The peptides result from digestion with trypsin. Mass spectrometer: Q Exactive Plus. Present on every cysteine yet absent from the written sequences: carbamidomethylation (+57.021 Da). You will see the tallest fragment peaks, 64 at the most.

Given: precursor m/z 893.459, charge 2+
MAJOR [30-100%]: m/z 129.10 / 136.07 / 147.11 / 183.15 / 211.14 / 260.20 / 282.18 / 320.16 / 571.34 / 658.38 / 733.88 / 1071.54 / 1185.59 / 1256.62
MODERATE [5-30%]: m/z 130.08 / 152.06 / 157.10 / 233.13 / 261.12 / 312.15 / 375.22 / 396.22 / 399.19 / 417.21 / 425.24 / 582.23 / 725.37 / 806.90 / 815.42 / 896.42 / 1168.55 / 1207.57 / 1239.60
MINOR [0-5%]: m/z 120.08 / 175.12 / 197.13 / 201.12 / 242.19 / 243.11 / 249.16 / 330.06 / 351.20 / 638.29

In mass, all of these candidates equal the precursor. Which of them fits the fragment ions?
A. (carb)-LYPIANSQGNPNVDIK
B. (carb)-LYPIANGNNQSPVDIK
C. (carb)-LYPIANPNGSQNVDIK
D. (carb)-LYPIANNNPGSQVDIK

Option B.

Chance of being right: 0.85
Labelled peaks:
- imm(Y), 136.07
- internal PI-CO, 183.15
- y5, 571.34
- y12, 1256.62
- y2, 260.20
- y11, 1185.59
- internal PI, 211.14
- a1, 129.10
- y6, 658.38
- internal PIA, 282.18
- y14++, 733.88
- y1, 147.11
- y10, 1071.54
- b2, 320.16
- internal PVD, 312.15
- y3, 375.22
- y14-NH3++, 725.37
- b1, 157.10
- internal PIAN, 396.22
- y15++, 815.42
- y12-NH3, 1239.60
- y1-NH3, 130.08
- b3, 417.21
- internal YP, 261.12
- internal SPVD, 399.19
- y11-NH3, 1168.55
- internal PVDI, 425.24
- internal YP-CO, 233.13
- y15-NH3++, 806.90
- y2-H2O, 242.19
- internal NQ, 243.11
- internal PV, 197.13